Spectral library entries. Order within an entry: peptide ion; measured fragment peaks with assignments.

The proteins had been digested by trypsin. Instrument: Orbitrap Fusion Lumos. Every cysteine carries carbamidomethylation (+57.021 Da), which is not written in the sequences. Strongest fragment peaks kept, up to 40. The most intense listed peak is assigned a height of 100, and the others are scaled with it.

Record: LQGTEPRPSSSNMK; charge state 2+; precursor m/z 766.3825
104.052 2 M immonium
129.102 4 y1-H2O
130.086 4 y1-NH3
131.118 6
147.113 5 y1
175.118 1
225.123 4 b2-NH3
242.149 6 b2
278.154 3 y2
299.170 1 b3
392.195 1 y3
502.250 1 y9^2
645.811 2 y12^2
701.824 1
726.350 1
875.401 1
986.469 3 y9-NH3
1003.497 12 y9
1013.461 2
1116.510 1
1132.541 1 y10
1140.574 1 b11
1141.540 1
1226.610 2 a12
1254.604 4 b12
1255.590 3
1272.613 1 y12-H2O
1273.583 4 y12-NH3
1290.605 15 y12
1357.648 3 a13
1358.633 1
1385.634 1 b13
1400.657 4 y13-H2O
1418.665 4 y13
1496.718 7
1513.734 3
1531.754 100 precursor
Estimated probability: 99%